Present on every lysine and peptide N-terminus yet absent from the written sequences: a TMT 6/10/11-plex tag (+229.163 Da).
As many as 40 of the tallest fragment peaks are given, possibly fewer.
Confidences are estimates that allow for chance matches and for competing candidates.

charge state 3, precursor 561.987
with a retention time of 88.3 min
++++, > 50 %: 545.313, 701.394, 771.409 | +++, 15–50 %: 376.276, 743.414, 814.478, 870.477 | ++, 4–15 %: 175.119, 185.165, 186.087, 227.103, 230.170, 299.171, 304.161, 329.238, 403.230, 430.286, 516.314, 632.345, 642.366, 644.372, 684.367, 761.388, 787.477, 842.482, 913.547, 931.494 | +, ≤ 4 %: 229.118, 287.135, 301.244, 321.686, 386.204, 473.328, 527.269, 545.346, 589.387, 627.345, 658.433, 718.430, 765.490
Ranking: {"VTDPEVIGQLVER": "secure, 99%"}
Mods: only the fixed ones
Calculated monoisotopic mass: 1682.9406 Da
Matched intensity: 86%
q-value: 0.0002
Measured neutral mass: 1682.939 Da
Fragment matches: 175.119: y1 | 304.161: y2 | 403.230: y3 | 516.314: y4 | 644.372: y5 | 701.394: y6 | 814.478: y7 | 913.547: y8 | 329.238: b1 | 430.286: b2 | 545.313: b3 | 642.366: b4 | 771.409: b5 | 870.477: b6 | 287.135: y2-NH3 | 386.204: y3-NH3 | 627.345: y5-NH3 | 684.367: y6-NH3 | 301.244: a1 | 743.414: a5 | 842.482: prec^2+ | 186.087: internal GQ | 227.103: internal PE | 229.118: internal EV | 299.171: internal IGQ | 230.170: tag ion

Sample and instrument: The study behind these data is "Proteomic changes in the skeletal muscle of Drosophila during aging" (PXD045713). Material from Drosophila melanogaster was analysed. Sample conditions: run type: fraction series; strain: w1118; material: thorax (skeletal muscle), male; mixed conditions: age 1 week and 8 weeks; fraction: 12. Cleaved with trypsin. Note that the data were acquired on Orbitrap Fusion with HCD fragmentation.